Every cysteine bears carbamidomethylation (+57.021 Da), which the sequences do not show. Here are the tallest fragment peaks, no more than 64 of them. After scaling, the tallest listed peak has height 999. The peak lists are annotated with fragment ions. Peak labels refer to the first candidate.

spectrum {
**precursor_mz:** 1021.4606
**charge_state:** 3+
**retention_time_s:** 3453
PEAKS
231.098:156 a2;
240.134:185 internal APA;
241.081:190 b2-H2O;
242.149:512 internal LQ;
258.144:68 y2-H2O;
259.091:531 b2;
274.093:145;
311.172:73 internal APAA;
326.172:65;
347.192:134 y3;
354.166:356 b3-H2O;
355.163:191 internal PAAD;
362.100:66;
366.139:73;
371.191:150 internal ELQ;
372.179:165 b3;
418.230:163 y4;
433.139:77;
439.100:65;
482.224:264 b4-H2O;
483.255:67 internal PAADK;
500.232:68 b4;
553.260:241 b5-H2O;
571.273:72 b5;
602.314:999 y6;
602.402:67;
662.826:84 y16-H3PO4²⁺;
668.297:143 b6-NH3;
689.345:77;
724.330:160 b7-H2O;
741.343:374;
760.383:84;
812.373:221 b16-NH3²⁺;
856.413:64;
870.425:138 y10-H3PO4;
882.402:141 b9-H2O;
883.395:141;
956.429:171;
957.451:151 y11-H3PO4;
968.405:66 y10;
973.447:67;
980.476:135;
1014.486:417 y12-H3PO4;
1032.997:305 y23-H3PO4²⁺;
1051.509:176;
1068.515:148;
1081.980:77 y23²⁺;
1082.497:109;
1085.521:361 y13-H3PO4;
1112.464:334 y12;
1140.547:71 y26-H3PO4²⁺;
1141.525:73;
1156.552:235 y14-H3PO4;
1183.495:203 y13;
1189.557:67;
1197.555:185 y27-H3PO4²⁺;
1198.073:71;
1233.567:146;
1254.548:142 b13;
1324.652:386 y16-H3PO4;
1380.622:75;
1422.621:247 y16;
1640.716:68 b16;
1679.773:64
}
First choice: EELQANGSAPAADKEEPAAAGSGAAS(+79.97)PSAAEK (more likely than not) or EELQANGSAPAADKEEPAAAGS(+79.97)GAASPSAAEK (less likely)
Taxon: Macaca mulatta

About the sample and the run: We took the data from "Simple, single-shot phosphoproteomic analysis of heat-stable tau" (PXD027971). The study's record names Macaca mulatta and Rattus norvegicus. The study develops an antibody-free, single-shot LC-MS/MS method to profile phosphorylation across the whole heat-stable tau protein, first in young versus aged rat frontal cortex and then in rhesus macaque prefrontal cortex. Macaques of different ages, young (<18 years) and aged (>18 years), including an aged animal with known low tau phosphorylation, were analysed. Each sample was run as total lysate and after TiO2 phosphopeptide enrichment, using either DTT or TCEP reduction. Sample conditions: material: dorsolateral prefrontal cortex; time: 28.6 years of age; age group: aged; extract: heat-stable fraction, TiO2 phosphopeptide enrichment. enzyme=trypsin. Mass spectrometer used: Q Exactive.